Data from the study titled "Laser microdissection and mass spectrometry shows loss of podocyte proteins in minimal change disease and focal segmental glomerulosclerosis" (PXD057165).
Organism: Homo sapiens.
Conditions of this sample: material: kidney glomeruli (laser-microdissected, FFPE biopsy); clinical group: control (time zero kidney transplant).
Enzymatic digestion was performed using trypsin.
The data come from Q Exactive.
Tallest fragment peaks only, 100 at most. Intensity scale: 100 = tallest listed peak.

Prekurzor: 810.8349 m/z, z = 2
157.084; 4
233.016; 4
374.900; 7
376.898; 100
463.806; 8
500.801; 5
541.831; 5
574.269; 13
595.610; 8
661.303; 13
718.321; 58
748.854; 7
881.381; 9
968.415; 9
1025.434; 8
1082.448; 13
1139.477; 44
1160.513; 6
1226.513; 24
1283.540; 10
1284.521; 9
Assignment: SSYGSGGGSYGSGGGGGGGR (0.99)
Elemental formula: C63H93N23O28
Calculated mass: 1619.6560 Da
Species: Homo sapiens
Measured neutral mass: 1619.655 Da
Peptide ends: one end was not made by the enzyme
Explained peaks: 574.269 is y8; 661.303 is y9; 718.321 is y10; 881.381 is y11; 968.415 is y12; 1025.434 is y13; 1082.448 is y14; 1139.477 is y15; 1226.513 is y16; 1283.540 is y17